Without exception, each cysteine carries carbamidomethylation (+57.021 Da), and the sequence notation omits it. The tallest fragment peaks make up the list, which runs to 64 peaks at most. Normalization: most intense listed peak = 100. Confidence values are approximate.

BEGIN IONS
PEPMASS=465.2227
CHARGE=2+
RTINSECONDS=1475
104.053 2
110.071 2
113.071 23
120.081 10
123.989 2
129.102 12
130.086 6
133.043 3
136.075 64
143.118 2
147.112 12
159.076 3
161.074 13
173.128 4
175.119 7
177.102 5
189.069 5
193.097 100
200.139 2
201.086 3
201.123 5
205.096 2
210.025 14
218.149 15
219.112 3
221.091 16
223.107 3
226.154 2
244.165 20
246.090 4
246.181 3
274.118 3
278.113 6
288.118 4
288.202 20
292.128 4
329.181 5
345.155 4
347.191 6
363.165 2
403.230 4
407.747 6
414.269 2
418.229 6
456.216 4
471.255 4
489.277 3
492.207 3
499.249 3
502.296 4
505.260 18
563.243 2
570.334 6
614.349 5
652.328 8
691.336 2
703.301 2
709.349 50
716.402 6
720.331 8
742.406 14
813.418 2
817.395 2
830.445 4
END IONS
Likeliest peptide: GYGFSAEAK
Estimated probability: 99%
Other candidates: nothing close
Chemical formula: C42H60N10O14; Theoretical neutral mass: 928.4290 Da; Intensity explained: 63%; Backbone bonds with an ion: 7 of 8; Observed mass: 928.431 Da; Residues the ladder does not order: G1-Y2
Peaks accounted for:
- 147.11: y1
- 218.15: y2
- 347.19: y3
- 418.23: y4
- 505.26: y5
- 652.33: y6
- 709.35: y7
- 221.09: b2
- 278.11: b3
- 129.10: y1-H2O
- 130.09: y1-NH3
- 200.14: y2-H2O
- 201.12: y2-NH3
- 329.18: y3-H2O
- 691.34: y7-H2O
- 193.10: a2
- 456.22: precursor-H2O^2+
- 159.08: internal SA
- 177.10: internal GF-CO
- 201.09: internal AE
- 205.10: internal GF
- 274.12: internal GFS-H2O
- 288.12: internal SAE
- 292.13: internal GFS
- 363.17: internal GFSA
- 120.08: immonium F
- 136.08: immonium Y

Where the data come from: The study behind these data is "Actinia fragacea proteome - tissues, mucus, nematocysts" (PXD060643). Sample from Actinia fragacea. The sample: material: nematocysts; extract: SDT buffer protein extract, trypsin digest. Digest: trypsin. Instrument = Q Exactive HF.